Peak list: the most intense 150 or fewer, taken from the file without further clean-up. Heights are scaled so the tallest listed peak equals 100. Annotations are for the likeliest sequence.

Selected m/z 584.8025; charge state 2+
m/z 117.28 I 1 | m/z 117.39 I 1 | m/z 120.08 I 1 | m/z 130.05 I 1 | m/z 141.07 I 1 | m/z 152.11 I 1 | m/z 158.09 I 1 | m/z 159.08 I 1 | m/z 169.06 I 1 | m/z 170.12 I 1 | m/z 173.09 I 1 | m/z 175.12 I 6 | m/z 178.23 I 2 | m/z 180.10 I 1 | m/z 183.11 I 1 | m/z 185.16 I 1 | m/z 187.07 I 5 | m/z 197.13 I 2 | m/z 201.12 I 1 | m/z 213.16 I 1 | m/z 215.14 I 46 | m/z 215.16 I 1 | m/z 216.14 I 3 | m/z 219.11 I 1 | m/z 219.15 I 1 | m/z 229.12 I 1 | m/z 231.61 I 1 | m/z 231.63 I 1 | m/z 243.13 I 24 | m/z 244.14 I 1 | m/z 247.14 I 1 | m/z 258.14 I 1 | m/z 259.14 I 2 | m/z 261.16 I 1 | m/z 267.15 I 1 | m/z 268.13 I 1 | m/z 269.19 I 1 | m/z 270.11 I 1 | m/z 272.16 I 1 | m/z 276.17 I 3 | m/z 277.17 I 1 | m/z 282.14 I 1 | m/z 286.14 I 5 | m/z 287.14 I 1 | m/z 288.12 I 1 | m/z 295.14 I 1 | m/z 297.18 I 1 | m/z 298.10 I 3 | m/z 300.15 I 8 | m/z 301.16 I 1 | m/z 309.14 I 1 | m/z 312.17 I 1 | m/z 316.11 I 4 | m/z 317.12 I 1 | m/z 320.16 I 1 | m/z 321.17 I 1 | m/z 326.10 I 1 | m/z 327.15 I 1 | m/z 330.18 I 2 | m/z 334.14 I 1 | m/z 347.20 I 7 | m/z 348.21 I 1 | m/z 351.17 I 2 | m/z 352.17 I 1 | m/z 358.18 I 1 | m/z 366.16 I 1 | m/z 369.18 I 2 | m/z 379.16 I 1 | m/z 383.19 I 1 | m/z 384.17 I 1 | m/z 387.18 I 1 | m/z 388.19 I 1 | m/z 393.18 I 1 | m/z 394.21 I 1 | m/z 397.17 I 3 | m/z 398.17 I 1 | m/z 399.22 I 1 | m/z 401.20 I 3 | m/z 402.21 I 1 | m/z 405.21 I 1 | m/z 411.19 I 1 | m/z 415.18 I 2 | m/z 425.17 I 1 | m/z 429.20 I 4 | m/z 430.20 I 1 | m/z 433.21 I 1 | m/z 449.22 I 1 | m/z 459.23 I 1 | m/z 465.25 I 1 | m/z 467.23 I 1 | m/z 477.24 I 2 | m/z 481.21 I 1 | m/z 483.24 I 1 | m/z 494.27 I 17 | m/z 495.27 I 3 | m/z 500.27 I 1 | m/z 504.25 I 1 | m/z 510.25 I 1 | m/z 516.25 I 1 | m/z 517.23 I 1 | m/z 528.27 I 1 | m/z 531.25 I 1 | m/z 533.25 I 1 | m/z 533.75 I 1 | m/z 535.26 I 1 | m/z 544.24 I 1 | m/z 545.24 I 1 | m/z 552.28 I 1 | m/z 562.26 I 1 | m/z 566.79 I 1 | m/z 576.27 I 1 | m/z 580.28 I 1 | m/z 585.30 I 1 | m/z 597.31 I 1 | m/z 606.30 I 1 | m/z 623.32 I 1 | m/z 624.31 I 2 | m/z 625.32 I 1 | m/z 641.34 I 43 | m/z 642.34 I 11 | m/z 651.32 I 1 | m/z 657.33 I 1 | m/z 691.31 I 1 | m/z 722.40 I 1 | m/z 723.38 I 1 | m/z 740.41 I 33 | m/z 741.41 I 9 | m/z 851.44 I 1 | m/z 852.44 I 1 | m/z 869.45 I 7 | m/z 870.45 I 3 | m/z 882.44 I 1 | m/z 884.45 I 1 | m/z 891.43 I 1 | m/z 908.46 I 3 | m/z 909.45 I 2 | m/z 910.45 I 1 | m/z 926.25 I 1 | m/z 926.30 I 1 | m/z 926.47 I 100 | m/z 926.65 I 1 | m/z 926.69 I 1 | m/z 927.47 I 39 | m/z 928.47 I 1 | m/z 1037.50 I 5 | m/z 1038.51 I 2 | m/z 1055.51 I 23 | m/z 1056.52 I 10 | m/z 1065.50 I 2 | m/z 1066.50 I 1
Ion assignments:
  926.47 y8
  215.14 a2
  641.34 y5
  927.47 y8 13C
  740.41 y6
  243.13 b2
  1055.51 y9
  494.27 y4
  642.34 y5 13C
  1056.52 y9 13C
  741.41 y6 13C
  300.15 b3
  869.45 y7
  347.20 y3
  175.12 y1
  1037.50 y9-H2O
  187.07 int. EG
  286.14 int. GEV
  316.11 int. EGE
  429.20 b4
  276.17 y2
  298.10 int. EGE-H2O
  401.20 a4
  908.46 y8-H2O
  216.14 a2 13C
  870.45 y7 13C
  495.27 y4 13C
  1038.51 y9-H2O 13C
  330.18 y3-NH3
  477.24 y4-NH3
  259.14 y2-NH3
  909.45 y8-NH3
  624.31 y5-NH3
  415.18 int. EGEV
  244.14 b2 13C
  120.08 F immonium
  247.14 int. VF
  295.14 int. FF
  169.06 int. EG-H2O
  500.27 a5
  219.15 int. VF-CO
  229.12 int. EV
  433.21 int. GEVF
  267.15 int. FF-CO
  159.08 int. EG-CO
  158.09 y1-NH3
  394.21 int. VFF
  348.21 y3 13C
  411.19 b4-H2O
  851.44 y7-H2O
  301.16 b3 13C
  430.20 b4 13C
  910.45 y8-NH3 13C
  723.38 y6-NH3
  282.14 b3-H2O
  201.12 int. EV-CO
  928.47 y8 13C2
  287.14 int. GEV 13C
  528.27 b5
  312.17 y5-H2O^2
  272.16 a3
  465.25 int. VFFA
  852.44 y7-H2O 13C
  467.23 int. FFAT
  402.21 a4 13C
  625.32 y5-NH3 13C
  321.17 y5^2
  722.40 y6-H2O
  317.12 int. EGE 13C
  173.09 int. AT
  268.13 int. GEV-H2O
  219.11 int. FA
  510.25 b5-H2O
  320.16 int. FAT
  277.17 y2 13C
Top hit: LEGEVFFATR 0.99
Molecular formula: C54H81N13O16
Theoretical neutral mass: 1167.5924 Da
Intensity explained: 91%
Backbone bonds with an ion: 9 of 9
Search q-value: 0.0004
From protein: Aggrecan core protein (ACAN, P16112)
Residues: 576-585
Neutral mass: 1167.590 Da

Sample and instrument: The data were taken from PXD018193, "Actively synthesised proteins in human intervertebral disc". The sample was taken from Homo sapiens. Cleavage enzyme: trypsin. Spectra were acquired by HCD fragmentation; the instrument was Orbitrap Fusion Lumos.